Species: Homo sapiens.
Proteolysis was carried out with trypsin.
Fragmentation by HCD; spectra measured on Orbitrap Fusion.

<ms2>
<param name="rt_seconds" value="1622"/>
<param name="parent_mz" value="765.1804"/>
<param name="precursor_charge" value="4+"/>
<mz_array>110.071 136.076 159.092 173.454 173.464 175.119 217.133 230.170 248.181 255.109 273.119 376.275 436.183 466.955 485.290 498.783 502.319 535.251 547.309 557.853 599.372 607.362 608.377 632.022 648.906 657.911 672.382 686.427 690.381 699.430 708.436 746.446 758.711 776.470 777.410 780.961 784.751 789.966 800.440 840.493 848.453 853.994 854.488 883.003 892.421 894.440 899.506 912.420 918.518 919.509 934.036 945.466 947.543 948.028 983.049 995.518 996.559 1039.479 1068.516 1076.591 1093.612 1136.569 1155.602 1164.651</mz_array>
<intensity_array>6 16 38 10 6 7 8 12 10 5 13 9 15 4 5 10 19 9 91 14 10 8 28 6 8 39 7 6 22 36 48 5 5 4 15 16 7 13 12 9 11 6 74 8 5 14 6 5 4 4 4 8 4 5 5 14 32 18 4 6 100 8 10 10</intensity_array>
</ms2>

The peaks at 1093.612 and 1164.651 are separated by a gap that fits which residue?
The step is 71.039; alanine (A) has residue mass 71.037 and matches it.

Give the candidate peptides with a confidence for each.
[+229.1629]-K[+229.1629]NVSINTVTYEWAPPVQNQALAR
ID confidence: 0.99

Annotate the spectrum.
[(136.076, "imm. Y"), (159.092, "imm. W"), (175.119, "y1"), (230.170, "cleaved tag"), (498.783, "y9++"), (547.309, "y10++"), (557.853, "b6++"), (599.372, "b7-H2O++"), (608.377, "b7++"), (648.906, "b8-H2O++"), (657.911, "b8++"), (672.382, "y6"), (699.430, "b9-H2O++"), (708.436, "b9++"), (780.961, "b10-H2O++"), (789.966, "b10++"), (800.440, "y7"), (854.488, "b11++"), (899.506, "y8"), (983.049, "b13++"), (996.559, "y9"), (1076.591, "y10-NH3"), (1093.612, "y10"), (1164.651, "y11")]

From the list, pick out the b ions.
b6, b7, b8, b9, b10, b11 and b13.

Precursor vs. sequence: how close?
Since the calculated m/z is 765.1776, the error works out to +3.7 ppm.